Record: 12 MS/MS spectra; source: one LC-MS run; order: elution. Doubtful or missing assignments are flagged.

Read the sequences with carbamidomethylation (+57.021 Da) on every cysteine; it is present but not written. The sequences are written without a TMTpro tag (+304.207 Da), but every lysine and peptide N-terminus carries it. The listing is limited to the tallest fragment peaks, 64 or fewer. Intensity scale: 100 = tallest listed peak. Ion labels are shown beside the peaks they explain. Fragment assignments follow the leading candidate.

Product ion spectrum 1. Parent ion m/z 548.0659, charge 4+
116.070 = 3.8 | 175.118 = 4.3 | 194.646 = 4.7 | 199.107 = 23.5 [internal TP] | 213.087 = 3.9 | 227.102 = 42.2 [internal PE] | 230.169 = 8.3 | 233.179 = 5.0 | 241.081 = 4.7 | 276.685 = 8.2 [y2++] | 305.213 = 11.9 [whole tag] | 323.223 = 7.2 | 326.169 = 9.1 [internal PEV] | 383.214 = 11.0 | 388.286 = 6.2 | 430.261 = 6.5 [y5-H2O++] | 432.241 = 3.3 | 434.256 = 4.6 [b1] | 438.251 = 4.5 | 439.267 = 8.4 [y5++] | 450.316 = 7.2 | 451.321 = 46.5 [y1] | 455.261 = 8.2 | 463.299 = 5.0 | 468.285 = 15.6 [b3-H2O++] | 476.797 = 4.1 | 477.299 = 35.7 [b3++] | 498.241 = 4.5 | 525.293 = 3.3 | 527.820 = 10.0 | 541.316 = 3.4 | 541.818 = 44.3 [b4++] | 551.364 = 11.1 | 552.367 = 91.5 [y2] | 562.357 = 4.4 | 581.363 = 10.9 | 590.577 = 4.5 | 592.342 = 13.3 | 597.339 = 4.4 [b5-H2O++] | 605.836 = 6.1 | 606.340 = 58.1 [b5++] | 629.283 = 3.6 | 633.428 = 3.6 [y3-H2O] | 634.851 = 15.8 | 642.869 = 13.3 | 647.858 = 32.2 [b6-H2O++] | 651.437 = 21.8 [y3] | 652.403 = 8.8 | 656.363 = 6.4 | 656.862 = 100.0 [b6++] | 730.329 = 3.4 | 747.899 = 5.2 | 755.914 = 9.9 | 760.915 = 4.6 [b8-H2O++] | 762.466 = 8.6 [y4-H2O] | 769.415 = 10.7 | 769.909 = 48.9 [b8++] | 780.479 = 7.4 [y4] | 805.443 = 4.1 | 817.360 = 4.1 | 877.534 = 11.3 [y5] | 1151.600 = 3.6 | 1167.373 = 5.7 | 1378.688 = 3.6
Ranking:
1. ESKEETPEVTK | very strong, 99%
PTMs: only the fixed ones
Theoretical neutral mass: 2188.2409 Da
Explained intensity: 71%
Source protein: Microtubule-associated protein 1B (MAP1B, P46821)
Protein's organism: Homo sapiens
Apparently also in the isolation window: YLATASTMDHAR (3+, m/z 547.62): 175.118: y1, 383.214: y3, 498.241: y4, 581.363: b2, 629.283: y5, 730.329: y6, 817.360: y7

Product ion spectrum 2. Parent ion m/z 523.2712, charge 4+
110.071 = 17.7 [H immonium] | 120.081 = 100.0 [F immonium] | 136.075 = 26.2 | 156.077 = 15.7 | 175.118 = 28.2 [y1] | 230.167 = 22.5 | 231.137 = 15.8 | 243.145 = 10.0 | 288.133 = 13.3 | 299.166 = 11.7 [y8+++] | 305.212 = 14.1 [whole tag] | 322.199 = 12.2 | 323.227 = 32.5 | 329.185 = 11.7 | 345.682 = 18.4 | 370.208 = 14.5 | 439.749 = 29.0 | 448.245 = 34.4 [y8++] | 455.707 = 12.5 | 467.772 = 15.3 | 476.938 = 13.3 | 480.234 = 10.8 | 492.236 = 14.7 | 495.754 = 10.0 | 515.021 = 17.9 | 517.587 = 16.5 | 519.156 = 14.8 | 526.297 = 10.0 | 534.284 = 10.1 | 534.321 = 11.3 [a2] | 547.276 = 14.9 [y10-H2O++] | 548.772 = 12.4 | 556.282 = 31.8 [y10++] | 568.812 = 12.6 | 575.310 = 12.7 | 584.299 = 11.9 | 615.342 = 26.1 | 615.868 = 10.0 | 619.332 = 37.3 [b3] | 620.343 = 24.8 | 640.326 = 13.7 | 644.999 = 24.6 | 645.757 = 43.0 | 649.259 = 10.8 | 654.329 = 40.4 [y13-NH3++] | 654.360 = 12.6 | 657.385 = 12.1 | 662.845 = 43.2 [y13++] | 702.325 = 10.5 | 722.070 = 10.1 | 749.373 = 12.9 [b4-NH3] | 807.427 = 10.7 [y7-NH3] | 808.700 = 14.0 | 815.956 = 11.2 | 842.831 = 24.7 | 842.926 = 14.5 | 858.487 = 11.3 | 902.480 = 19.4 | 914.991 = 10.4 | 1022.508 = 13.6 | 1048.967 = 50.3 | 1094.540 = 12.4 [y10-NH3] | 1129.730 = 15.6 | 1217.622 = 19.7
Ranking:
1. EQGFGGVTDAIGADHRR | strong, 90%
PTMs: only the fixed ones
Theoretical neutral mass: 2089.0626 Da
Explained intensity: 34%
Source protein: Dihydroorotate dehydrogenase (quinone), mitochondrial (DHODH, Q02127)
Protein's organism: Homo sapiens

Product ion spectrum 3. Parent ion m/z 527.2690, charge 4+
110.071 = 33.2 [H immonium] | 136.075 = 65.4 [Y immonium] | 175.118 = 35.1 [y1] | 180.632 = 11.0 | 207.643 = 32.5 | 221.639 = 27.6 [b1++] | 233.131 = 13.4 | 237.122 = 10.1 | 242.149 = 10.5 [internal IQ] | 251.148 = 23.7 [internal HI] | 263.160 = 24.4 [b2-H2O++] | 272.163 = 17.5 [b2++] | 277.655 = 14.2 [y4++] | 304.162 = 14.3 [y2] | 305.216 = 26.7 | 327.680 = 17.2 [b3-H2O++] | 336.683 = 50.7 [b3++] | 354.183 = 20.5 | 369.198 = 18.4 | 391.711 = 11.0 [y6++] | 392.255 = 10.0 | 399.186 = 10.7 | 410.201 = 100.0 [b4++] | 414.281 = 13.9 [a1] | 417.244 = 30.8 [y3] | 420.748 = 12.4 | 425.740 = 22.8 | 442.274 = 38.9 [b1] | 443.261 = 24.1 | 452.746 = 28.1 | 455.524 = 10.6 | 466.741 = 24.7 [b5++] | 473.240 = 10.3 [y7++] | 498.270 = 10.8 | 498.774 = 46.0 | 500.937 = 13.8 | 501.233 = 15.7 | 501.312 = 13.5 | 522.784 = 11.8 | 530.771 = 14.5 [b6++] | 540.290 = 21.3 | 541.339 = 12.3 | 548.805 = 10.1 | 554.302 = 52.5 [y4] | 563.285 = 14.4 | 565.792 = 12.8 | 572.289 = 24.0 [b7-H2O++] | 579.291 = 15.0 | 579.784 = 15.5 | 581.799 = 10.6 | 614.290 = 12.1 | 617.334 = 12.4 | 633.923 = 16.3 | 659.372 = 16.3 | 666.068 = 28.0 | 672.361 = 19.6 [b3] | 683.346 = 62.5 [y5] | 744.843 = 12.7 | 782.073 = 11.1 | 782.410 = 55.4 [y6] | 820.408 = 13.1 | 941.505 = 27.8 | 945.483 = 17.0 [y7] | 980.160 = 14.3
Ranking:
1. HTEM(ox)IQTYVEHIER | very strong, 99%
PTMs: oxidation on M4
Theoretical neutral mass: 2105.0536 Da
Explained intensity: 56%
Source protein: C-Jun-amino-terminal kinase-interacting protein 3 (MAPK8IP3, Q9UPT6)
Protein's organism: Homo sapiens

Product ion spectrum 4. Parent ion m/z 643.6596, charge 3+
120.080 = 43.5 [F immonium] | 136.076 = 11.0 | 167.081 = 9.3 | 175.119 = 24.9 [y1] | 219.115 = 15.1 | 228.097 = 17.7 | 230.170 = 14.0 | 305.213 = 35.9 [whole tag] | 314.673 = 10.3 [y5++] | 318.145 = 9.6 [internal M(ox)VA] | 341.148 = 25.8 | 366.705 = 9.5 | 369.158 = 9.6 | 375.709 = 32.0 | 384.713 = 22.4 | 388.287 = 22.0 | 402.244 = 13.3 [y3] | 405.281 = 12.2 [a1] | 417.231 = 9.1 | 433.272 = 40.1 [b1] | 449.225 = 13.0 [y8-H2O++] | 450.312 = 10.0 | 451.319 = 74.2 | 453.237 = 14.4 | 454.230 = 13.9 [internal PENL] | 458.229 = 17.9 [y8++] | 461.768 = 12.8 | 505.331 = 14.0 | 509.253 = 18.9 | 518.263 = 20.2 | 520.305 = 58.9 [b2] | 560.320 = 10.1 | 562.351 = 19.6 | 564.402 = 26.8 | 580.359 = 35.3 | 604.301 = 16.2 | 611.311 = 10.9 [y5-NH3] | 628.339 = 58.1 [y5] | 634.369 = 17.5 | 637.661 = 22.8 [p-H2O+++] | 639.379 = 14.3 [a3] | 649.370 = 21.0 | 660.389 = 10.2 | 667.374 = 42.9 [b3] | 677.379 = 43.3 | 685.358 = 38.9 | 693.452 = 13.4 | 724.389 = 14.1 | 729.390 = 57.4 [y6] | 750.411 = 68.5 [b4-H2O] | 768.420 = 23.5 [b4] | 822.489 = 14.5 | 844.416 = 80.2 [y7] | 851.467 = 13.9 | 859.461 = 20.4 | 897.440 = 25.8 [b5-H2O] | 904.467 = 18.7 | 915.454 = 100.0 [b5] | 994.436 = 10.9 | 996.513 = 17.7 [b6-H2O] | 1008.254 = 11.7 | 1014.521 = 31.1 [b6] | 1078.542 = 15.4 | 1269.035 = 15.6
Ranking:
1. QSFTM(ox)VADTPENLR | very strong, 99%
PTMs: oxidation on M5
Theoretical neutral mass: 1927.9634 Da
Explained intensity: 53%
Source protein: LIM and SH3 domain protein 1 (LASP1, Q14847)
Protein's organism: Homo sapiens

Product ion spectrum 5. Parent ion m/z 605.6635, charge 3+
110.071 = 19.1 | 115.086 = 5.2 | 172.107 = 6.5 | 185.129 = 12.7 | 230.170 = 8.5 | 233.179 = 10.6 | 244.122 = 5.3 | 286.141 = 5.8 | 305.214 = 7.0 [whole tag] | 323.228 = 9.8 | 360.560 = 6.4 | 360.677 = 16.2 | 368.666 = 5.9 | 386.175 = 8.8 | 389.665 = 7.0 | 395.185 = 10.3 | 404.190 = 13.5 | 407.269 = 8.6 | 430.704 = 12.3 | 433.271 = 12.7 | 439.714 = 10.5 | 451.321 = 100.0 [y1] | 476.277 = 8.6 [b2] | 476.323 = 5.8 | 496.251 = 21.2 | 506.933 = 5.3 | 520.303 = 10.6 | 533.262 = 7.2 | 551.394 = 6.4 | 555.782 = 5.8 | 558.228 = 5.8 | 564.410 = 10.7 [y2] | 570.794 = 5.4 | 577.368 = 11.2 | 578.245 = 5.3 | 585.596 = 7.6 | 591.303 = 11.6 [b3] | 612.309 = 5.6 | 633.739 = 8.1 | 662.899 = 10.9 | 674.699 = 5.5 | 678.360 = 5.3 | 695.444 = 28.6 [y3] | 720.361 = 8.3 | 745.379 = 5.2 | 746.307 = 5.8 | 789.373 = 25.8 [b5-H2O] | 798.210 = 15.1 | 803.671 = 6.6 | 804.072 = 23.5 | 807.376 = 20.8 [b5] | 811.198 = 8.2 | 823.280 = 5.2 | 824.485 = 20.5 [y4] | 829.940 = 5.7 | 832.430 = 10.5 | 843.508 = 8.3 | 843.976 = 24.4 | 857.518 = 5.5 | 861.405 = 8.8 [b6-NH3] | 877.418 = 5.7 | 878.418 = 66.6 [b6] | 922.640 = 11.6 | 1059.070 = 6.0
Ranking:
1. GNDESAIEMIK | very strong, 99%
PTMs: only the fixed ones
Theoretical neutral mass: 1813.9741 Da
Explained intensity: 39%
Source protein: WD repeat-containing protein 11 (WDR11, Q9BZH6)
Protein's organism: Homo sapiens

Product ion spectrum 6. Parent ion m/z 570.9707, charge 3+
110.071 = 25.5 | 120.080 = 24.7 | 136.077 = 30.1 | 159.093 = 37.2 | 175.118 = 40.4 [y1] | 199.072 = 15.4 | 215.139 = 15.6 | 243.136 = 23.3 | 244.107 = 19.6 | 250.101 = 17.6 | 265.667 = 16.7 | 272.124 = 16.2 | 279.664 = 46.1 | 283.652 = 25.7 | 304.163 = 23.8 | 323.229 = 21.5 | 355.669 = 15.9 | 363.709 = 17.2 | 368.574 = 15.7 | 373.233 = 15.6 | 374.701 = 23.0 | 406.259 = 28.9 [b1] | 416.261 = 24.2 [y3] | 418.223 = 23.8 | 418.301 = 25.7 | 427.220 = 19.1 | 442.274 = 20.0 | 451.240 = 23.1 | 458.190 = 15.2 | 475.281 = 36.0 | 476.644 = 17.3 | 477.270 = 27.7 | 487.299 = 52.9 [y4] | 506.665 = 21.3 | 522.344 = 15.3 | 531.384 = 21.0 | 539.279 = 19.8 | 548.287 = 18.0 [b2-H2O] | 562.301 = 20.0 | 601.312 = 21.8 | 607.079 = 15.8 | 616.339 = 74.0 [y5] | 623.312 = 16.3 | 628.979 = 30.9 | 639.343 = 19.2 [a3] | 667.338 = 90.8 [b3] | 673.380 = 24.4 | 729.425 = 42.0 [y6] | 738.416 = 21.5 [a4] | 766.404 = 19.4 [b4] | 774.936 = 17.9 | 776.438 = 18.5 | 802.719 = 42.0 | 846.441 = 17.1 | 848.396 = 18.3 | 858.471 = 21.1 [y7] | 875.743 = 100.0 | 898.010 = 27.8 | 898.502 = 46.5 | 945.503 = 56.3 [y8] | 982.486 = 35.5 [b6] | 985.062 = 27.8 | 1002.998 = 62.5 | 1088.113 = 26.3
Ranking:
1. TCTVSELEAQLR | very strong, 99%
PTMs: only the fixed ones
Theoretical neutral mass: 1709.8943 Da
Explained intensity: 30%
Source protein: Golgin subfamily A member 4 (GOLGA4, Q13439)
Protein's organism: Homo sapiens

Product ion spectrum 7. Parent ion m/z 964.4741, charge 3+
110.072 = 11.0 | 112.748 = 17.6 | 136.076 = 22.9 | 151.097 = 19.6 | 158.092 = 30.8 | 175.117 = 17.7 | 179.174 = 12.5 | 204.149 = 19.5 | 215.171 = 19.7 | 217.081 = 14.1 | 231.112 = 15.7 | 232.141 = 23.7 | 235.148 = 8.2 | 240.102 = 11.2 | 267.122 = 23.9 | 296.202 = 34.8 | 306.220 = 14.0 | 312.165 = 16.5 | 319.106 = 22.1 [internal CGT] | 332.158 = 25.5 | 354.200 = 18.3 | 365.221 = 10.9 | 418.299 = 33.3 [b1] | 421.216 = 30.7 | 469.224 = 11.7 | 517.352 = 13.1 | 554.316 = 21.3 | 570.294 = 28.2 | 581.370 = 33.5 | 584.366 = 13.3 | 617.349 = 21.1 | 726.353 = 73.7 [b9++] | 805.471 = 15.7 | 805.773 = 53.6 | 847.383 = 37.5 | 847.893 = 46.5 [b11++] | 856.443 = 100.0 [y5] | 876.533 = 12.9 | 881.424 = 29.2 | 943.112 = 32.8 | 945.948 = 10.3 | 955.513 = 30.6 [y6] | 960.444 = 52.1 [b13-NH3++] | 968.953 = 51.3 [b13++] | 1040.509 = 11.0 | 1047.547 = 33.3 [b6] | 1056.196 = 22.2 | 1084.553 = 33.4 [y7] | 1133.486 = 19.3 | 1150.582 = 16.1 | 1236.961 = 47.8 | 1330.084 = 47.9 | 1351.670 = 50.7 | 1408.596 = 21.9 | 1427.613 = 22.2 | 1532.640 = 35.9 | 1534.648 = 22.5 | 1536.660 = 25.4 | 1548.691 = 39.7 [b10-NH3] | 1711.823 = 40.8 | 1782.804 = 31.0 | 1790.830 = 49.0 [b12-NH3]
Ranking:
1. INRDDEMSWNEIEVCGTSK | strong, 90%
PTMs: only the fixed ones
Theoretical neutral mass: 2890.4086 Da
Explained intensity: 33%
Source protein: E3 ubiquitin-protein ligase TRIM36 (TRIM36, Q9NQ86)
Protein's organism: Homo sapiens

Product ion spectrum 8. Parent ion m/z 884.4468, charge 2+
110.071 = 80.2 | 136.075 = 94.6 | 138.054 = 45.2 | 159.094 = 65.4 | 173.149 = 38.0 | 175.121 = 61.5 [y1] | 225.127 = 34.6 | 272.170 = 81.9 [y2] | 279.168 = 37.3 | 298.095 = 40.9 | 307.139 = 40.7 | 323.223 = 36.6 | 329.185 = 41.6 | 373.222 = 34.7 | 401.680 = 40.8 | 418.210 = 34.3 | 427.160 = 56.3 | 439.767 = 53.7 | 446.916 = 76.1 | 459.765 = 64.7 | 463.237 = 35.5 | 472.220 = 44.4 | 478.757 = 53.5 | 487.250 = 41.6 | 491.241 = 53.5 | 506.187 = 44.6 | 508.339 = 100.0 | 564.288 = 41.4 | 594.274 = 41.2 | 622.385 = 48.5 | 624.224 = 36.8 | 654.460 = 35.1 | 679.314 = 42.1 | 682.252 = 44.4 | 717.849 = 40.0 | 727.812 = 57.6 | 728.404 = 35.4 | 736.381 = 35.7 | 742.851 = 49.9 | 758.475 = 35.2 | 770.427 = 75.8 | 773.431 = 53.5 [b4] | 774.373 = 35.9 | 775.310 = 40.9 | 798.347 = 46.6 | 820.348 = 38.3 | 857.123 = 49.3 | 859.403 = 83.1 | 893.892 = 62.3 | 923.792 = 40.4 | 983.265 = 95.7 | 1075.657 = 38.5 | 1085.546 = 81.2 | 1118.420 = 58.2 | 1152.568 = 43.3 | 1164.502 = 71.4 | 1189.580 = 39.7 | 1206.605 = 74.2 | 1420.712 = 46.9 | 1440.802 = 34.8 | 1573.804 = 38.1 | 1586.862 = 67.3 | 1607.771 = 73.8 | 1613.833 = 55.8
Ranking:
1. EEPLMSAFASEPR | strong, 90%
PTMs: only the fixed ones
Theoretical neutral mass: 1766.8834 Da
Explained intensity: 6%
Source protein: RNA polymerase II-associated protein 1 (RPAP1, Q9BWH6)
Protein's organism: Homo sapiens

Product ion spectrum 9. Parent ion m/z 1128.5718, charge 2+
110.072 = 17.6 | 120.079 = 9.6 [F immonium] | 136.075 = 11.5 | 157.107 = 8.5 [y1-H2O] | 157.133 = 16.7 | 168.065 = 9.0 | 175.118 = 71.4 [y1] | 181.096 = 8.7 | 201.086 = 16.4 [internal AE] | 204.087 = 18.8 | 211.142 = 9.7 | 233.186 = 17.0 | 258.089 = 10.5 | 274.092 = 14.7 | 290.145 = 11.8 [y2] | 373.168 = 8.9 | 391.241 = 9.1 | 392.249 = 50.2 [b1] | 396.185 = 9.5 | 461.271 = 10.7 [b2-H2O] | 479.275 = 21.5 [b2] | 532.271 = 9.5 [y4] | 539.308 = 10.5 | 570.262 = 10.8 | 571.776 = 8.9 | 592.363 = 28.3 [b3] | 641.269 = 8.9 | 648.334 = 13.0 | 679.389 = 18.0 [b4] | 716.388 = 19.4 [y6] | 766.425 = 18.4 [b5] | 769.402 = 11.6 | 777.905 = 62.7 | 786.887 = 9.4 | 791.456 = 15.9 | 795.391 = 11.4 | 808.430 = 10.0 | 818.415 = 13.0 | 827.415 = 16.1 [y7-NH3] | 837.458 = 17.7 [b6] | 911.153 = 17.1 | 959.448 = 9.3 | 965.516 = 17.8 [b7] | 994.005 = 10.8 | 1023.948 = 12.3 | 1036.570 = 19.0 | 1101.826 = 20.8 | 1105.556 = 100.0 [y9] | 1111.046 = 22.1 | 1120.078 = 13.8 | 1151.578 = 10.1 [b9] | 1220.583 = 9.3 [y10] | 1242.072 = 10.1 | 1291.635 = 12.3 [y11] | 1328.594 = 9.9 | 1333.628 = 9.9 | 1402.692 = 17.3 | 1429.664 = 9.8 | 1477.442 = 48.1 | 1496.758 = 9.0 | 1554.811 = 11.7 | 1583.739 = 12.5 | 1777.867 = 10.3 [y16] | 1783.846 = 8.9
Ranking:
1. SSLSSAQADFNQLAELDR | very strong, 99%
PTMs: only the fixed ones
Theoretical neutral mass: 2255.1354 Da
Explained intensity: 44%
Source protein: Spectrin alpha chain, non-erythrocytic 1 (SPTAN1, Q13813)
Protein's organism: Homo sapiens

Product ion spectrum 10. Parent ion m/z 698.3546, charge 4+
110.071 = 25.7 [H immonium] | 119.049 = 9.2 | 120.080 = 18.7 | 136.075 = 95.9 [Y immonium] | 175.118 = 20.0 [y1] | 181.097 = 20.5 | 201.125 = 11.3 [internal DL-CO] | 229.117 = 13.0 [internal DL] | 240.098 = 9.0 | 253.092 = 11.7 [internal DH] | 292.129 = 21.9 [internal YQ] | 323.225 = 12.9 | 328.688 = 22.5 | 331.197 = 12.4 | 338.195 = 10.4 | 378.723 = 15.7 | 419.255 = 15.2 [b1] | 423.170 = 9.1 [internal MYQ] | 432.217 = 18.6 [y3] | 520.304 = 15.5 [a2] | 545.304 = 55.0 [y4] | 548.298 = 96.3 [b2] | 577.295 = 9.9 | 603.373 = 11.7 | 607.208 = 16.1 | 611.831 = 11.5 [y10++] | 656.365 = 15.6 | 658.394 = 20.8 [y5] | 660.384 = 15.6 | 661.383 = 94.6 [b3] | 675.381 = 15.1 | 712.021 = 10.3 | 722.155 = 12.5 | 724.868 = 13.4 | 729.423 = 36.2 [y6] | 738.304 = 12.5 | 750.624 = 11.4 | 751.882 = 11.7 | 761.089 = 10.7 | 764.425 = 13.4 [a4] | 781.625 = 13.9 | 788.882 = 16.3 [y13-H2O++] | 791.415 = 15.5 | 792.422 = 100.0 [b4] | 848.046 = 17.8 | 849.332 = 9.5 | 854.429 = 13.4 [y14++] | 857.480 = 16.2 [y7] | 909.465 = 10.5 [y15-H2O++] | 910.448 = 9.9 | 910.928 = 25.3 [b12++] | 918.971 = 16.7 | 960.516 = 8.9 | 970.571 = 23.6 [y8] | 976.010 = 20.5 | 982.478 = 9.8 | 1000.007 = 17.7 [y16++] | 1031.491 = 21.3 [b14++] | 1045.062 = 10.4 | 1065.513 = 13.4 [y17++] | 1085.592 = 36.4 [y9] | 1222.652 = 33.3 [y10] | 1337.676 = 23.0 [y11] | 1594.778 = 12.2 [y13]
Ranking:
1. NELMYQLEQDHDLQAILQER | very strong, 99%
PTMs: only the fixed ones
Theoretical neutral mass: 2789.3979 Da
Explained intensity: 69%
Source protein: ATP-dependent RNA helicase A (DHX9, Q08211)
Protein's organism: Homo sapiens

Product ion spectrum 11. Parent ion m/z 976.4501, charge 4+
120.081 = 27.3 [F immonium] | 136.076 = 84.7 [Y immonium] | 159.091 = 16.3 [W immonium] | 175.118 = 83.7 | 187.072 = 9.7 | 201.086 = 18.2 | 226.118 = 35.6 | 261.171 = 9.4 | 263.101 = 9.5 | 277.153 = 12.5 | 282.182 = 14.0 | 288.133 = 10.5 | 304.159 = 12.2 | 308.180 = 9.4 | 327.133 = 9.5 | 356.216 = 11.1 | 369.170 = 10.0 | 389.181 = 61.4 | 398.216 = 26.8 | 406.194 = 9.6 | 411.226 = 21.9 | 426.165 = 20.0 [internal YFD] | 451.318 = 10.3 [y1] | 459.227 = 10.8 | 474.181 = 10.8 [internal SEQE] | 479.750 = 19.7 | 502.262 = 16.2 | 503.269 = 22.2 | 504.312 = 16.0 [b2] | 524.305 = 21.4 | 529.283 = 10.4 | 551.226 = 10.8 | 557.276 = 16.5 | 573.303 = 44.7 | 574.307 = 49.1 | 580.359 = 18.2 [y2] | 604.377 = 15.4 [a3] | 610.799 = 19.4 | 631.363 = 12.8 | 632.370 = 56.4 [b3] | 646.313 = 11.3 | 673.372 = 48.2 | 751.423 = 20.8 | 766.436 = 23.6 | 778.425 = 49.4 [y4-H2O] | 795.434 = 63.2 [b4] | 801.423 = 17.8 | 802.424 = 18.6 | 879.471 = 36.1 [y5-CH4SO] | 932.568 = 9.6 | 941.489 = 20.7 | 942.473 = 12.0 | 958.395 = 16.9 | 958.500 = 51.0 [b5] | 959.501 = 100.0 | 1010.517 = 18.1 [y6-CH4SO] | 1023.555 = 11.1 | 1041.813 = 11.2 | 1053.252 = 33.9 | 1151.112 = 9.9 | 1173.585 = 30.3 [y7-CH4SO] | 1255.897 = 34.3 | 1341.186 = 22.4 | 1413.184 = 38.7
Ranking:
1. AQQYYFDAAEAEAWMSEQELYMM(ox)SEEK | very weak, 35%
2. AQQYYFDAAEAEAWMSEQELYM(ox)MSEEK | very weak, 20%

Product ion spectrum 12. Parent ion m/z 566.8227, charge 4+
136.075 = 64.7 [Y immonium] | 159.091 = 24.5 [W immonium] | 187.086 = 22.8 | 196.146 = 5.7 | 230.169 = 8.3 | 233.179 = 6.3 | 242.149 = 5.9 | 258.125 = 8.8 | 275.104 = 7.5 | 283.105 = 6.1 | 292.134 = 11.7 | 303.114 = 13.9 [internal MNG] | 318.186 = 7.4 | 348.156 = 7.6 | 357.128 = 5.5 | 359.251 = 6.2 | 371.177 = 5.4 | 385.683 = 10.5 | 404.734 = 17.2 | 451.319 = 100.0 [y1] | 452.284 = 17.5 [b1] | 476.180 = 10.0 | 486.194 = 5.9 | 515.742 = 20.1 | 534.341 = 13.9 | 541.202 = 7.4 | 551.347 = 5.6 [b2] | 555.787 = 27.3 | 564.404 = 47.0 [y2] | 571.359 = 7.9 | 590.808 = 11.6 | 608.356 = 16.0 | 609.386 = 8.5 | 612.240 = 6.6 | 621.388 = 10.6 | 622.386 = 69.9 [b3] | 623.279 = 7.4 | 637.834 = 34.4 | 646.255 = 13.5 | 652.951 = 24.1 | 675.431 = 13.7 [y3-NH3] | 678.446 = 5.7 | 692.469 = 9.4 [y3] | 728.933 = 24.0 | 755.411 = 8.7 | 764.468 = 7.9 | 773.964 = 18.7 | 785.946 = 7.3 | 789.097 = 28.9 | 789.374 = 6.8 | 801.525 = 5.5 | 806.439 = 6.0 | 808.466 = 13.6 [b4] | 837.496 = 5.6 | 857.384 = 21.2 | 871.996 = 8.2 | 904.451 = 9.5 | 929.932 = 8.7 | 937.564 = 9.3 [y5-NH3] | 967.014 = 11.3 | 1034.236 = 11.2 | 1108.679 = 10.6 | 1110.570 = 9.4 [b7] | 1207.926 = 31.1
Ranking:
1. FVAWMNGLSVYQIK | very strong, 99%
PTMs: only the fixed ones
Theoretical neutral mass: 2263.2684 Da
Explained intensity: 40%
Source protein: Cytoplasmic dynein 1 heavy chain 1 (DYNC1H1, Q14204)
Protein's organism: Homo sapiens

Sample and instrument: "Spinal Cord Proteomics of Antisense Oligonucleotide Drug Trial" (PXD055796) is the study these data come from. Species sampled: Homo sapiens. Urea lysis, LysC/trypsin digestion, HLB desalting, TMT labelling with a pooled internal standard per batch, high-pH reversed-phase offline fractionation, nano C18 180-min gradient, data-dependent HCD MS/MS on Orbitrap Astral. Sample conditions: run type: fraction series; material: spinal cord tissue; extract: high-pH reversed-phase peptide fraction; fraction: 60. Protein digestion was performed with trypsin. The spectra come from Orbitrap Astral, and fragmentation was by HCD.